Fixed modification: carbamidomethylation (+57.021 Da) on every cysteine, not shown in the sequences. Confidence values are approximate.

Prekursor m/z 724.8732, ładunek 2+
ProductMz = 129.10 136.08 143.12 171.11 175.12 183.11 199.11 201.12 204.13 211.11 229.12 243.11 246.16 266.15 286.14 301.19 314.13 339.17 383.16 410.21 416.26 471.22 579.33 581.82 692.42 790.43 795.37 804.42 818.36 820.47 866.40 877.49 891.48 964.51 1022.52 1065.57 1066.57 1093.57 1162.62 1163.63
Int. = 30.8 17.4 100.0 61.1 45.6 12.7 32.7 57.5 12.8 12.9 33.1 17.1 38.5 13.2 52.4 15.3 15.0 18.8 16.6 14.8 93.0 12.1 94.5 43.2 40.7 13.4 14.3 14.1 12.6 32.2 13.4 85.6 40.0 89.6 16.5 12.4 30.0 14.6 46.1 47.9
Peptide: AVDPTSGQLYGLAR at M+1, probability 90%
Calculated mass: 1446.7467 Da
Backbone bonds with an ion: 10 of 13
Species: Homo sapiens
Observed mass: 1447.732 Da (M+1 peak)
Peak identities: a2 143.12, y5 579.33, y4 416.26, y8 877.49, b2 171.11, b3 286.14, y11 M+1 1163.63, y11 1162.62, y1 175.12, y11^2+ 581.82, y6 692.42, y2 246.16, int. PT 199.11, y7 820.47, y10 M+1 1066.57, imm. Y 136.08, int. DPT 314.13, y10 1065.57, int. PTSGQ 471.22

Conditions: Sample: Homo sapiens. Protein cleavage by trypsin. Frag. method: HCD.